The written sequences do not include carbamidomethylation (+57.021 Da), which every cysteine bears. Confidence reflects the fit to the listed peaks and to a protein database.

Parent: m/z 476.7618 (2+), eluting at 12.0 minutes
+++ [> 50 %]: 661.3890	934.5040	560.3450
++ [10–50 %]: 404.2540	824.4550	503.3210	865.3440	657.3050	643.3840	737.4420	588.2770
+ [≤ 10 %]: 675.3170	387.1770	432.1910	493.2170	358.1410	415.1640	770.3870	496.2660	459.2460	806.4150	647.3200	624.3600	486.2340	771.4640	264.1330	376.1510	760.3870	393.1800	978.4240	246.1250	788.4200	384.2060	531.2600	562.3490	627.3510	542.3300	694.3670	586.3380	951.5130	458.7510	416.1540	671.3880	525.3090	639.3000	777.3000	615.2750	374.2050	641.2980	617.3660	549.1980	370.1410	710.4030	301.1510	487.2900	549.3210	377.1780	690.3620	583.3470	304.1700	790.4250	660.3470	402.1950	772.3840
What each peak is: 404.2540 [y_4] | 503.3210 [y_5 +V] | 560.3450 [y_6 +G] | 661.3890 [y_7 +T] | 824.4550 [y_8 +Y] | 393.1800 [b_3 +QYT] | 806.4150 [b_8] | 542.3300 [y_6-H2O] | 643.3840 [y_7-H2O] | 376.1510 [b_3-NH3] | 432.1910 [b_4-H2O] | 531.2600 [b_5-H2O] | 588.2770 [b_6-H2O] | 675.3170 [b_7-H2O] | 264.1330 [a_2] | 301.1510 [int GVGS]
Ranked matches:
1. QYTGVGSLK (prob. 99%)
Mods: none
Calculated mass: 951.5025 Da
Mass error: +6.8 ppm
Intensity explained: 52%
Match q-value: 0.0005
Protein: 40S ribosomal protein S19-1 (AM587_10011173, A0A0W8BY81)
Protein's organism: Phytophthora nicotianae
Precursor neutral mass: 951.509 Da

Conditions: Sample source (organism): Phytophthora nicotianae. Flagella and cell bodies separated, membrane proteins enriched (Mem-PER kit), SDS-PAGE gel bands trypsin-digested, C18 desalted; nanoElute C18 Aurora column, timsTOF Pro, positive DDA-PASEF, PEAKS label-free quantification. Experimental condition: material: zoospore flagella membrane fraction; time: zoospore stage; medium: V8 liquid medium, then 2% water agar for 7 days, zoospores released in water; extract: membrane-enriched (Mem-PER), SDS-PAGE gel band in-gel tryptic digest. Proteolytic enzyme: trypsin. The mass spectrometer was timsTOF Pro.